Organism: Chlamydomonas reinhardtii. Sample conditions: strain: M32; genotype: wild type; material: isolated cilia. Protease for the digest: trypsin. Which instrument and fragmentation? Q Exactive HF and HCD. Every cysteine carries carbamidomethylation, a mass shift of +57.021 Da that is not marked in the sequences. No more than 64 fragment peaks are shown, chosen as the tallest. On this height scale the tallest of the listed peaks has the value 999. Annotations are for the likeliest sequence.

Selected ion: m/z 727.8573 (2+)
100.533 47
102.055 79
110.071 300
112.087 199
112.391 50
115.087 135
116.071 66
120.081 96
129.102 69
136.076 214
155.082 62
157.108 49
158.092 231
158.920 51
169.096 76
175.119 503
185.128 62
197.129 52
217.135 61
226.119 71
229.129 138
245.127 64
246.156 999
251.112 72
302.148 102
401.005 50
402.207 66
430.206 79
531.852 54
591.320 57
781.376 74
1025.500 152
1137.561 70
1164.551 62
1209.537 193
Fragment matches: 175.119 is y1; 246.156 is y2; 781.376 is y7; 1025.500 is y9; 430.206 is b4; 1209.537 is b11; 157.108 is y1-H2O; 158.092 is y1-NH3; 229.129 is y2-NH3; 402.207 is a4; 245.127 is PF internal; 302.148 is PFG internal; 102.055 is immonium E; 112.087 is immonium R-NH3; 120.081 is immonium F; 136.076 is immonium Y
Proposed peptides:
#1 GSERPFGVTYDAR	0.85
#2 other	0.15
Molecular formula: C63H95N19O21
Precursor mass error: +3.5 ppm
Matched intensity: 69%
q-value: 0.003
Protein match: EFHB C-terminal EF-hand domain-containing protein (CHLRE_18g749947v5, A0A2K3CNK8)
Position in protein: 125-137
Termini: one end was not made by the enzyme
Stretches of unproven order: G1-R4, P5-F6, G7-D11